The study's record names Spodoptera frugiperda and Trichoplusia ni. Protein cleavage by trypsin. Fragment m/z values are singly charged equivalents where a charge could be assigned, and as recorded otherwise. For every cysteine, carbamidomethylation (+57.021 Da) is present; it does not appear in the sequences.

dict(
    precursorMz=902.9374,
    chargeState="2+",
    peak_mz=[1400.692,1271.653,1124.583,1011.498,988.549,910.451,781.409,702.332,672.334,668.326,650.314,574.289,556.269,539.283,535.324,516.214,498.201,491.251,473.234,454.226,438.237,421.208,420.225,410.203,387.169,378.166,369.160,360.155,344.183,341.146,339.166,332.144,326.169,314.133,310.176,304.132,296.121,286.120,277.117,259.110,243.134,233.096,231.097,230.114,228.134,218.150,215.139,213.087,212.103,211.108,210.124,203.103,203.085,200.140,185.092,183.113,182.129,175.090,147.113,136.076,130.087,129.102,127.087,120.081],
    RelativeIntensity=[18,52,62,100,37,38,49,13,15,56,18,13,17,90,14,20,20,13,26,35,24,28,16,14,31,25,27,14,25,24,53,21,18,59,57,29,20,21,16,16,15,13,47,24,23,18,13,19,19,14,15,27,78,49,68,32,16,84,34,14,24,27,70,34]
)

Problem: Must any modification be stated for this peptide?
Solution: None.

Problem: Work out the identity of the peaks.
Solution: [(120.081, "immonium F"), (129.102, "y1-H2O"), (130.087, "y1-NH3"), (136.076, "immonium Y"), (147.113, "y1"), (175.090, "a2"), (185.092, "internal-TT-H2O"), (203.085, "b2"), (203.103, "internal-TT"), (212.103, "internal-TQ-H2O"), (213.087, "internal-TE-H2O"), (215.139, "internal-LT"), (230.114, "internal-TQ"), (231.097, "internal-TE"), (233.096, "internal-MT"), (243.134, "internal-EI"), (259.110, "internal-EF-H2O"), (277.117, "internal-EF"), (286.120, "b3-H2O"), (304.132, "b3"), (310.176, "y2"), (314.133, "internal-TTE-H2O"), (326.169, "internal-LTE-H2O"), (332.144, "internal-TTE"), (344.183, "internal-LTE"), (360.155, "internal-TEF-H2O"), (378.166, "internal-TEF"), (387.169, "b4-H2O"), (420.225, "y3-H2O"), (421.208, "y3-NH3"), (438.237, "y3"), (491.251, "internal-TEFL"), (516.214, "b5-H2O"), (539.283, "y4"), (650.314, "y5-H2O"), (668.326, "y5"), (781.409, "y6"), (910.451, "y7"), (1011.498, "y8"), (1124.583, "y9"), (1271.653, "y10"), (1400.692, "y11")]

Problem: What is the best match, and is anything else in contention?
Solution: AMTTEFLTEIETQYK
Estimated confidence: 0.99

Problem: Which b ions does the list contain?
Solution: b2 and b3.

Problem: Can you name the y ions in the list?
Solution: y1, y2, y3, y4, y5, y6, y7, y8, y9, y10 and y11.

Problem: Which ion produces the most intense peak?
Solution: Ion: y8. m/z: 1011.498. Corresponds to the last 8 residues (TEIETQYK), charge 1+.

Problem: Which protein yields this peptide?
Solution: SFRICE_020830 (SFRICE_020830, A0A2H1VMP4, Spodoptera frugiperda), residues 453 to 467; it is shared, with other genes numbering 1.